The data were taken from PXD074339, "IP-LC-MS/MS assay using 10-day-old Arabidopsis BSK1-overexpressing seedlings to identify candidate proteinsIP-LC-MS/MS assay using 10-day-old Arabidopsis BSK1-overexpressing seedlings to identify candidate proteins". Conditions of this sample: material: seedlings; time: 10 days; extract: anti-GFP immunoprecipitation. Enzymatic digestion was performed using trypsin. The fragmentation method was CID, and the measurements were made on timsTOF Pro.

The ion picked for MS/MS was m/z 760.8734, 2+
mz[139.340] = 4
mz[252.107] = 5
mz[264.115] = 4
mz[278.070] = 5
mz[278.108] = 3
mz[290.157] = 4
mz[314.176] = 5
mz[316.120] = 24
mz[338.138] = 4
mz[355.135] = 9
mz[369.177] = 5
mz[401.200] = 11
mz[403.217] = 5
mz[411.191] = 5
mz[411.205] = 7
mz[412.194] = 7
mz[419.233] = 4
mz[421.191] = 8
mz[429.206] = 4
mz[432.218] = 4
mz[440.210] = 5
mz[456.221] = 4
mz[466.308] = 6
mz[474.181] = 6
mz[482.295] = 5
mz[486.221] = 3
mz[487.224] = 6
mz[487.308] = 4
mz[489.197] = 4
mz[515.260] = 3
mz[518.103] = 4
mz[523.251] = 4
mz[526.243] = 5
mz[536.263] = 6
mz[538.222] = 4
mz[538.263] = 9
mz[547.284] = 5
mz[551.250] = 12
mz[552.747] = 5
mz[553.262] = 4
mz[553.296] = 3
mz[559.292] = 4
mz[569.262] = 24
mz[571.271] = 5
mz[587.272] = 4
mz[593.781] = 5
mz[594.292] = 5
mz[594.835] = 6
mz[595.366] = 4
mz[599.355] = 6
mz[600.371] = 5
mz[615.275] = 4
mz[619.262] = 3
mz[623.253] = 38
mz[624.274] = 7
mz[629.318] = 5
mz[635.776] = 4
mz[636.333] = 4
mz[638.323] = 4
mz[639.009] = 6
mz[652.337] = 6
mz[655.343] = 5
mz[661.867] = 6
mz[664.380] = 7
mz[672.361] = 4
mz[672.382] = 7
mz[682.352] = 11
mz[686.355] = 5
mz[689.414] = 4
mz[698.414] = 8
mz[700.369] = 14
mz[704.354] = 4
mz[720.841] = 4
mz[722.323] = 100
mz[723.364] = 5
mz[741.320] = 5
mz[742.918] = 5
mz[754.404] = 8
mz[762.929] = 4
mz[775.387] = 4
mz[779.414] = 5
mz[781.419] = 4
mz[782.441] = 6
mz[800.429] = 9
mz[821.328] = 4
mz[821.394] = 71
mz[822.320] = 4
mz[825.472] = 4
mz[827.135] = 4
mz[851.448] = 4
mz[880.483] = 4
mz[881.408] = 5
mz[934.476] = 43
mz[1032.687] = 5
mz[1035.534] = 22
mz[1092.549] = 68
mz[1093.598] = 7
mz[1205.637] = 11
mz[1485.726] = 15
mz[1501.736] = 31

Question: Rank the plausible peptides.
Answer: EADLGTLVVSDMDR, very high, 99%

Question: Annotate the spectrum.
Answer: 316.120 [b3], 411.191 [b4-H2O], 411.205 [y7++], 421.191 [y3], 429.206 [b4], 486.221 [b5], 538.263 [y10-NH3++], 569.262 [b6-H2O], 587.272 [b6], 623.253 [y5], 672.361 [a7], 682.352 [b7-H2O], 700.369 [b7], 722.323 [y6], 781.419 [b8-H2O], 821.394 [y7], 880.483 [b9-H2O], 934.476 [y8], 1035.534 [y9], 1092.549 [y10], 1205.637 [y11]

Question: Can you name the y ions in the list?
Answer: y3, y5, y6, y7, y8, y9, y10 and y11.